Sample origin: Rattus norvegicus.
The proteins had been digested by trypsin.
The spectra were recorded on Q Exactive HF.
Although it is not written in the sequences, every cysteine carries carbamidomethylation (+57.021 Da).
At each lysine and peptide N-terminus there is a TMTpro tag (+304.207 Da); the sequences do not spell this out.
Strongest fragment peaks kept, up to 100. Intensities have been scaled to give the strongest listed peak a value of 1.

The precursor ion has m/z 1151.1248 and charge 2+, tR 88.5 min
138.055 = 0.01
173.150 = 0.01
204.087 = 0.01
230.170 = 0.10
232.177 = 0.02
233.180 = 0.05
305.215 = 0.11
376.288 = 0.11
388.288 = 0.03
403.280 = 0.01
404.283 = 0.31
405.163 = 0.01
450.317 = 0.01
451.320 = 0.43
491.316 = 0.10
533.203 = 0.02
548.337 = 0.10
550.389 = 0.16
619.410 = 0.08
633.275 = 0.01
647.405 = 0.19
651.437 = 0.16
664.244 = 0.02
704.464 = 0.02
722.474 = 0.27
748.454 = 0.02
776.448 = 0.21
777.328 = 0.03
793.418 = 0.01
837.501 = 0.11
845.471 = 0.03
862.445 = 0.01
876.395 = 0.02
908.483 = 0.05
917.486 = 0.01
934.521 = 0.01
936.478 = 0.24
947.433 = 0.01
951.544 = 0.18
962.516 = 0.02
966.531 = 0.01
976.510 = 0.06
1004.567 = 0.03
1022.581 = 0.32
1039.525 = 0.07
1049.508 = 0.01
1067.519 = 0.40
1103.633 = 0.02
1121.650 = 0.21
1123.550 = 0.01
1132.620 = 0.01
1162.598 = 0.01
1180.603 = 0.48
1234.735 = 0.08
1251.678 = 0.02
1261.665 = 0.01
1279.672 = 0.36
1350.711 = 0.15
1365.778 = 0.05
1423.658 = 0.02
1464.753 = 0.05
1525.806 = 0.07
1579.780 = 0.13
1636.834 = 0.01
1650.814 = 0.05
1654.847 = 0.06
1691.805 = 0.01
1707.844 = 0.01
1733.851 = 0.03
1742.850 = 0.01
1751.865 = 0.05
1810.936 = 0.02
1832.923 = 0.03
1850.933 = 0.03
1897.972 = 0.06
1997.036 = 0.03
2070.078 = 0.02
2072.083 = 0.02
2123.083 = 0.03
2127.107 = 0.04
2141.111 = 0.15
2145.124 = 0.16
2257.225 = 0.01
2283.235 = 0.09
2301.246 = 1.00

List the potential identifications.
VSGVECMIVANDATVK
Match probability: 99%
Lower-ranked matches: n/a

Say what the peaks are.
y1 451.320, y2 550.389, y3 651.437, y4 722.474, y5 837.501, y6 951.544, y7 1022.581, y8 1121.650, y9 1234.735, y10 1365.778, y11 1525.806, y12 1654.847, y14 1810.936, y15 1897.972, b1 404.283, b2 491.316, b3 548.337, b4 647.405, b5 776.448, b6 936.478, b7 1067.519, b8 1180.603, b9 1279.672, b10 1350.711, b11 1464.753, b12 1579.780, b13 1650.814, b14 1751.865, b15 1850.933, y4-H2O 704.464, y6-NH3 934.521, y7-H2O 1004.567, y8-H2O 1103.633, y12-H2O 1636.834, b7-H2O 1049.508, b8-H2O 1162.598, b9-H2O 1261.665, b14-H2O 1733.851, b15-H2O 1832.923, a1 376.288, a4 619.410, a5 748.454, a6 908.483, a7 1039.525, a9 1251.678, parent 2301.246, int. CMI 405.163, intact tag 305.215